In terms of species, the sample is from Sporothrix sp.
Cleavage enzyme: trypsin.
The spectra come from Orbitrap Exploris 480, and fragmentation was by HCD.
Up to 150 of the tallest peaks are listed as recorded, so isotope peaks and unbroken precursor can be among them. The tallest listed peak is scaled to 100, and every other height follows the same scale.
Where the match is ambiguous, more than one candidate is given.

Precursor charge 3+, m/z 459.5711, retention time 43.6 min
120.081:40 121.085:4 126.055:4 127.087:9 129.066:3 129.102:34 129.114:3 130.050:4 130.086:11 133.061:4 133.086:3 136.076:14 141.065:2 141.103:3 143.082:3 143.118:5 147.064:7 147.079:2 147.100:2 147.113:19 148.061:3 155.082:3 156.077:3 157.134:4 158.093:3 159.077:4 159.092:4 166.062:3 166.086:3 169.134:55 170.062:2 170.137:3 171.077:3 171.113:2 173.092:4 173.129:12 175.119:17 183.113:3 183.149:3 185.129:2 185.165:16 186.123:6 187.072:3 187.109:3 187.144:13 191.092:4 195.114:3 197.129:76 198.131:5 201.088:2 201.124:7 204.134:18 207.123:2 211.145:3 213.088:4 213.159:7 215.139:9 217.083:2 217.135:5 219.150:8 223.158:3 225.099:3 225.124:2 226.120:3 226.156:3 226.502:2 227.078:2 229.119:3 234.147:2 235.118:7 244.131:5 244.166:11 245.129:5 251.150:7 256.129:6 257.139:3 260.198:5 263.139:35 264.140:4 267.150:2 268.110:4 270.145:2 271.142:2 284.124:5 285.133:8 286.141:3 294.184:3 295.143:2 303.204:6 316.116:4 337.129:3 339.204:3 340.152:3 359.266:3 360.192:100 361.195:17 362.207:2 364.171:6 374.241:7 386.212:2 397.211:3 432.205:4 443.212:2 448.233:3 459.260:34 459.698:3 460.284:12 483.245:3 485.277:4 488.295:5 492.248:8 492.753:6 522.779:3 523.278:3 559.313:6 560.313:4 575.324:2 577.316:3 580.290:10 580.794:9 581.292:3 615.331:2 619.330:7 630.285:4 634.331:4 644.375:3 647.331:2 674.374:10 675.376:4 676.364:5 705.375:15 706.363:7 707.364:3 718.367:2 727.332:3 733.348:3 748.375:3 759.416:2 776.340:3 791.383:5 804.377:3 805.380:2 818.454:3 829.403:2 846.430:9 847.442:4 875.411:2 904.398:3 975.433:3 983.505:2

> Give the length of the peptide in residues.
The peptide is 13 residues long.

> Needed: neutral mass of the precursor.
1375.691 Da. Working: subtract the proton mass 1.00728 from the m/z, then multiply by 3.

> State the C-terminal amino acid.
The residue is lysine (K).

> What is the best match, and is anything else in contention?
VFFHTDGAQAVGK (very high)

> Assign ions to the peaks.
147.113,y1
204.134,y2
303.204,y3
374.241,y4
846.430,y9
983.505,y10
492.248,y10++
804.377,b7
875.411,b8
129.102,y1-H2O
130.086,y1-NH3
186.123,y2-H2O
187.109,y2-NH3
485.277,y5-NH3
829.403,y9-NH3
483.245,y10-H2O++
257.139,b4-H2O++
219.150,a2
120.081,imm(F)
121.085,imm(F) M+1
492.753,y10++ M+1
805.380,b7 M+1